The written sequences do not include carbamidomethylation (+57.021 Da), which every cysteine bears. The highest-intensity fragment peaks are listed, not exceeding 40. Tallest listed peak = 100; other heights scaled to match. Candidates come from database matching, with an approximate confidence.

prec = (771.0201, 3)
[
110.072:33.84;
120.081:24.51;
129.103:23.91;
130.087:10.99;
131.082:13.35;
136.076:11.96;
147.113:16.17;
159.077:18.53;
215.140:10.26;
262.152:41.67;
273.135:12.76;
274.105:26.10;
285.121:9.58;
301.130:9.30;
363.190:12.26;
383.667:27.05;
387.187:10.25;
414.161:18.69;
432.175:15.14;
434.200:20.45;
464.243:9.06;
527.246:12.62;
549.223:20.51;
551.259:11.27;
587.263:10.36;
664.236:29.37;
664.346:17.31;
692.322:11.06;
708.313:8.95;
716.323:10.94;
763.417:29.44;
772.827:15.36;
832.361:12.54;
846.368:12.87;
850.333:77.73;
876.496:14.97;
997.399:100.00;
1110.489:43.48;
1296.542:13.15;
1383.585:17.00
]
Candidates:
  IALDDNKSASGELFWDDGDSR [highly likely]
Modifications: none
Formula: C98H147N27O38
Calculated monoisotopic mass: 2310.0400 Da
From protein: Sucrase-isomaltase, intestinal (si, A0AC58HWA7)
Organism: Danio rerio
Observed mass: 2310.038 Da
Peptide ends: one end was not made by the enzyme
Fragment ions: 120.081 (immonium F), 131.082 (internal SA-CO), 159.077 (internal SA), 262.152 (y2), 274.105 (internal SGE), 387.187 (internal SGEL), 434.200 (y4), 549.223 (y5), 850.333 (y7), 997.399 (y8), 1110.489 (y9), 1296.542 (y11), 1383.585 (y12)

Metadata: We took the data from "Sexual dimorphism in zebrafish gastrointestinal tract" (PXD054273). The sample comes from Danio rerio. Peptides were generated by digestion with trypsin. The instrument in this experiment was Q Exactive HF; ions were fragmented by HCD.